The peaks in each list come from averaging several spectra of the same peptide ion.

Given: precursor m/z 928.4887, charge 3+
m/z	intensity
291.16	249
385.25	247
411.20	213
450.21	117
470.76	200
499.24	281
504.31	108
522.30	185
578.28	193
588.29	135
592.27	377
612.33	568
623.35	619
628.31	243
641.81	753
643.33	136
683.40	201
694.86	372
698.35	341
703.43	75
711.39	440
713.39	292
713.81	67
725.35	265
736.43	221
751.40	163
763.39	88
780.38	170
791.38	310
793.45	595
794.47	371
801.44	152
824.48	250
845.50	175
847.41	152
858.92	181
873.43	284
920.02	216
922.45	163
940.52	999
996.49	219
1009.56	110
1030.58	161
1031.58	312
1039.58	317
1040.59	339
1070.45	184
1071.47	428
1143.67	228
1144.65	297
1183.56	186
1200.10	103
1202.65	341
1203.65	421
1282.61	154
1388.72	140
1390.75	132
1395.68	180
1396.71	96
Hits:
  NDRPLEETDIVLWYVFGLTHIPR | 0.99
Modifications: none
Monoisotopic mass: 2782.4442 Da
Backbone bonds with an ion: 13 of 22
Residues whose order the peaks leave open: N1-E6, E7-D9, I21-R23
Ion assignments:
mz,ion
385.25,y3
522.30,y4
623.35,y5
736.43,y6
793.45,y7
940.52,y8
470.76,y8++
1039.58,y9
1202.65,y10
1388.72,y11
694.86,y11++
751.40,y12++
725.35,b6
1070.45,b9
1183.56,b10
592.27,b10++
1282.61,b11
641.81,b11++
1395.68,b12
698.35,b12++
791.38,b13++
922.45,b15++
1200.10,b20++
794.47,y7 iso1
1040.59,y9 iso1
1203.65,y10 iso1

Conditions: Sample organism: Zea mays. Which fragmentation method? CID.